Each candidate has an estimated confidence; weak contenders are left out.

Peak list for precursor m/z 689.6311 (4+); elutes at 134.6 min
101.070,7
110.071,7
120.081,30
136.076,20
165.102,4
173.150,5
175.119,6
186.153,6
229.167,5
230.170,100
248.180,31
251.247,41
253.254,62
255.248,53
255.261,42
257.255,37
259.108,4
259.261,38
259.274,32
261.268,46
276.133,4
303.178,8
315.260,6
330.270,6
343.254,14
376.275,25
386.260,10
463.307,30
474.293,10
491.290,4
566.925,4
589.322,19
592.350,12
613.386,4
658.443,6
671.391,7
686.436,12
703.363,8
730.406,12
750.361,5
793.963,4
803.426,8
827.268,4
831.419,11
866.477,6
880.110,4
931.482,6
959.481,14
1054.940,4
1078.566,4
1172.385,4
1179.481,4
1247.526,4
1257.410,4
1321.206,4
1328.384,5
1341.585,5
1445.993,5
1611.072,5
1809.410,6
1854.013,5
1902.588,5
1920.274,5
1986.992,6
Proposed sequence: [TMT6plex]-LMDNQQFQFGSALK[TMT6plex]PESK[TMT6plex]
Reliability: very strong
Calculated monoisotopic mass: 2754.4983 Da
Share of listed intensity explained: 33%
Bond coverage: 9 of 17
Source protein: Alkylglycerone-phosphate synthase (MGAL_10B028680, A0A8B6D7H3)
Organism: Mytilus galloprovincialis
Residues whose order the peaks leave open: F7-P15
Ions assigned: y1 at 376.275; y2 at 463.307; y3 at 592.350; b1 at 343.254; b2 at 474.293; b3 at 589.322; b4 at 703.363; b5 at 831.419; b6 at 959.481; y4-H2O at 671.391; a1 at 315.260; a5 at 803.426; a6 at 931.482; immonium Q at 101.070; immonium F at 120.081; tag ion at 230.170

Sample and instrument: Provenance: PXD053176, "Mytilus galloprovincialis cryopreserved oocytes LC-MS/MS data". Sample from Mytilus galloprovincialis. Experimental condition: material: oocytes; multiplexed conditions: seawater control, DMSO 1.5 M, ethylene glycol 1.5 M, each cryoprotectant with flash freezing or monitored slow freezing; fraction: 7. Proteolytic enzyme: trypsin. The spectra were recorded on LTQ Orbitrap Elite.